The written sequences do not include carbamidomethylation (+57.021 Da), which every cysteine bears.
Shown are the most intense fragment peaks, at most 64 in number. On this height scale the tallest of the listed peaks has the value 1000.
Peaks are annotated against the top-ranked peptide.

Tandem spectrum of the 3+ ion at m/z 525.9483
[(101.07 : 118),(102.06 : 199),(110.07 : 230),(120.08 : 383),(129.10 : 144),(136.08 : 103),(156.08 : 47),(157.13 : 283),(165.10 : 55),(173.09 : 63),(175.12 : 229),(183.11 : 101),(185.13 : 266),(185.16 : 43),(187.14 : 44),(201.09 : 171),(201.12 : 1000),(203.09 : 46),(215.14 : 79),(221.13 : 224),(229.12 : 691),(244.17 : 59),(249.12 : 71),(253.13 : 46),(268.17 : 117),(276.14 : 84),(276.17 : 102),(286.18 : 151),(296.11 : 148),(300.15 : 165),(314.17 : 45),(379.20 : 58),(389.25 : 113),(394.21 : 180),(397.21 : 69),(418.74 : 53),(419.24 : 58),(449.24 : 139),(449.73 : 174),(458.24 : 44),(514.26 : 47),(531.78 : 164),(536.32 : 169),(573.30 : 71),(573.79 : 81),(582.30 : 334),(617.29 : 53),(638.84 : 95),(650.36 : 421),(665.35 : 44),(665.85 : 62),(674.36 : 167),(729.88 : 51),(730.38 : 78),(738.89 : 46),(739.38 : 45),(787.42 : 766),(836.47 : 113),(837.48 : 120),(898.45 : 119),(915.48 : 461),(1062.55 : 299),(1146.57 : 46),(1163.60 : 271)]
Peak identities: {"101.07": "imm. Q", "102.06": "imm. E", "110.07": "imm. H", "120.08": "imm. F", "157.13": "internal AL-CO", "173.09": "internal EA-CO", "175.12": "y1+", "185.13": "internal AL", "187.14": "internal LT-CO", "201.09": "internal EA", "201.12": "a2+", "215.14": "internal LT", "221.13": "internal TF-CO", "229.12": "b2+", "249.12": "internal TF", "268.17": "internal ALT-H2O", "276.14": "internal FQ", "276.17": "y2+", "286.18": "internal ALT", "300.15": "b3+", "314.17": "internal EAL", "389.25": "y3+", "394.21": "y6++", "449.24": "y7-H2O++", "449.73": "y7-NH3++", "458.24": "y7++", "531.78": "y8++", "536.32": "y4+", "573.30": "y9-H2O++", "573.79": "y9-NH3++", "582.30": "y9++", "638.84": "y10++", "650.36": "y5+", "665.35": "y11-H2O++", "665.85": "y11-NH3++", "674.36": "y11++", "729.88": "y12-H2O++", "730.38": "y12-H2O++ M+1", "738.89": "y12++", "787.42": "y6+", "898.45": "y7-NH3+", "915.48": "y7+", "1062.55": "y8+", "1146.57": "y9-NH3+", "1163.60": "y9+"}
Hits: {"VEALTFQHNFLTR": "confident"}
PTMs: none | Elemental formula: C72H110N20O20 | Monoisotopic mass: 1574.8205 Da | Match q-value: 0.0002 | Measured neutral mass: 1574.823 Da | Stretches of unproven order: none

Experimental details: Proteolysis: trypsin. The experiment used Q Exactive HF-X as its mass spectrometer.